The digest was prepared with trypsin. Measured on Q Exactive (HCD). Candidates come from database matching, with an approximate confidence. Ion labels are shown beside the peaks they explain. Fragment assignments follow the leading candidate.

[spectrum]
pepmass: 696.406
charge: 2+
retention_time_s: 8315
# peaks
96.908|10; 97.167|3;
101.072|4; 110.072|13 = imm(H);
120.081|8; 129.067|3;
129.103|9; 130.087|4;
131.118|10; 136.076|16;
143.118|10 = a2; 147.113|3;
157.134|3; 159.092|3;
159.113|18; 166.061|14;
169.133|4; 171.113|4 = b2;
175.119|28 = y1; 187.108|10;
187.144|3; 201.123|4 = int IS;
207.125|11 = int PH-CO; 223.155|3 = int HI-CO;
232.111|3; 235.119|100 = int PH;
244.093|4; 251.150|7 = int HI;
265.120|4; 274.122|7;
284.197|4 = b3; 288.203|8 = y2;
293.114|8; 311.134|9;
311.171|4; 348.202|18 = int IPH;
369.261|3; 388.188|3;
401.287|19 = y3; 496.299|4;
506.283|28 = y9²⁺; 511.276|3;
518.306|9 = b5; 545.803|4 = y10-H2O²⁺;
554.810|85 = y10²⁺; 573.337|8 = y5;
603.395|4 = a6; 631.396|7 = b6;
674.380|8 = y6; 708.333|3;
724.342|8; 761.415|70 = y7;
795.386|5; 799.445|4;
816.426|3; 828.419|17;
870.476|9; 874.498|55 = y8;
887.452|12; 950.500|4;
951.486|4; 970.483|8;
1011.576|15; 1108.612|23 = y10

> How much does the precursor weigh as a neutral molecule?
Multiplying (m/z − 1.00728) by 2 gives a neutral mass of 1390.797 Da.

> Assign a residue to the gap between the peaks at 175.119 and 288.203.
Spacing 113.084 -> leucine or isoleucine (L/I), residue mass 113.084.

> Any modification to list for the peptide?
No reportable modification.

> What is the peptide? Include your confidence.
LGIPHISTGDILR - near certain, 99%

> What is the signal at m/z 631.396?
m/z 631.396 = b6; the first 6 residues (LGIPHI), charge 1+.

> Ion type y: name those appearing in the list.
y1, y2, y3, y5, y6, y7, y8, y9 and y10.

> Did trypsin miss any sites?
Zero missed sites.

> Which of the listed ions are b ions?
b2, b3, b5 and b6.